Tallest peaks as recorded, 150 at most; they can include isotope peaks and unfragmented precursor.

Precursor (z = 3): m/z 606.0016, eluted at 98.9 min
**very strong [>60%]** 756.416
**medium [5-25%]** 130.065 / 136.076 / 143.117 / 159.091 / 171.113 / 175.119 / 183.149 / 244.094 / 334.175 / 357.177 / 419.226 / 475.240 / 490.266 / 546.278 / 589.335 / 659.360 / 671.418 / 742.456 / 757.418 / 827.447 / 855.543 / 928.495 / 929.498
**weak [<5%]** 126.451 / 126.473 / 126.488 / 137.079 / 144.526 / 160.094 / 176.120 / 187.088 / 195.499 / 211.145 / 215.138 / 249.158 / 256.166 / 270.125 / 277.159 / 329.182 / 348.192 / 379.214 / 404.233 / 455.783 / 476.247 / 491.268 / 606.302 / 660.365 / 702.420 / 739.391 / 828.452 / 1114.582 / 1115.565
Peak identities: 175.119 [y1 +R], 475.240 [y3 +WN], 546.278 [y4 +A], 659.360 [y5 +L], 756.416 [y6 +P], 827.447 [y7 +A], 928.495 [y8 +T], 1114.582 [y9 +W], 171.113 [b2 +VA], 334.175 [b3 +Y], 589.335 [b6 +IAA], 702.420 [b7 +L], 739.391 [y6-NH3], 143.117 [a2], 183.149 [int(PL-CO)], 211.145 [int(PL)], 256.166 [int(IAA)], 348.192 [int(AYI)], 419.226 [int(AYIA)], 136.076 [imm(Y)], 159.091 [imm(W)], 137.079 [imm(Y)+i], 160.094 [imm(W)+i], 176.120 [y1+i], 476.247 [y3+i], 660.365 [y5+i], 757.418 [y6+i], 828.452 [y7+i], 929.498 [y8+i]
Suggested sequence: VAYIAALWTAPLAWNR
Probability: 0.99
PTMs: none
Molecular formula: C88H130N22O20
Calculated mass: 1814.9832 Da
Share of listed intensity explained: 71%
Cleavages seen: 11 of 15
Precursor neutral mass: 1814.983 Da
Residues whose order the peaks leave open: V1-A2, I4-A6, W14-N15

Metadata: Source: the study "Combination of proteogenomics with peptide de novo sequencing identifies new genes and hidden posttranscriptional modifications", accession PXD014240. Sample source (organism): Sordaria macrospora. Conditions of this sample: strain: R19027 (wild type); genotype: wild type; genome: PRJNA391581; material: mycelium; time: 7 days; medium: BMM liquid medium; method: trypsin digestion, pH 8. The proteins were cleaved with trypsin.